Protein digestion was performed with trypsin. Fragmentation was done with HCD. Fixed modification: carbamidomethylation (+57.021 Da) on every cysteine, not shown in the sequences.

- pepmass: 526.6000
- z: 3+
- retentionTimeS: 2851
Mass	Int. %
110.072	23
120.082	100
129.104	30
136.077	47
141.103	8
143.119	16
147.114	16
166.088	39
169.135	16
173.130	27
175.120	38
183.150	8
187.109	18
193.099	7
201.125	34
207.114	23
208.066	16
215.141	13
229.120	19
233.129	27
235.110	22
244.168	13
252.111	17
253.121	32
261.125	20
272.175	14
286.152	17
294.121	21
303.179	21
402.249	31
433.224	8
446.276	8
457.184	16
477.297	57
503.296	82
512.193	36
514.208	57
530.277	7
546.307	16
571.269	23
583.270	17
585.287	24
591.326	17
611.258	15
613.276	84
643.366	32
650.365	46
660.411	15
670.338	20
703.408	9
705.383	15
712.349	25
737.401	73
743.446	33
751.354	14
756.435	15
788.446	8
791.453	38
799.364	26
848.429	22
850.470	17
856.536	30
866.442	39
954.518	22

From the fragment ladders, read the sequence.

A neutral mass of 1576.778 Da follows from the precursor at m/z 526.6000 with charge 3+.

From the C-terminus, the y series, with water plus one proton (19.018) as its origin:
y1 175.120: +156.102 = R
y2 303.179: +128.059 = Q
y3 402.249: +99.070 = V
y4 503.296: +101.047 = T
y5 650.365: +147.069 = F
y6 737.401: +87.036 = S
y7 866.442: +129.041 = E
MH+ - last y ion: 711.34 = a gap of unknown composition

From the N-terminus, the b series, with one proton (1.007) as its origin:
b ion 294.121: +293.114 = a gap of unknown composition
b ion 457.184: +163.063 = Y
b ion 514.208: +57.024 = G
b ion 613.276: +99.068 = V
b ion 712.349: +99.073 = V

From these steps alone: <293.114>YGVVESFTVQR.

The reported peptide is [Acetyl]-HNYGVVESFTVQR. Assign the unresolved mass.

293.114 = [Acetyl]-HN (calculated 293.112)
Its calculated mass is 1576.763 Da, and the precursor gives 1576.778.

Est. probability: 0.99
Ion assignments:
- 120.082: F immonium
- 613.276: b5
- 503.296: y4
- 737.401: y6
- 514.208: b4
- 136.077: Y immonium
- 650.365: y5
- 866.442: y7
- 175.120: y1
- 201.125: int. TV
- 402.249: y3
- 173.130: int. TV-CO
- 712.349: b6
- 110.072: H immonium
- 207.114: int. SF-CO
- 848.429: y7-H2O
- 235.110: int. SF
- 294.121: b2
- 303.179: y2
- 229.120: int. VE
- 286.152: y2-NH3
- 457.184: b3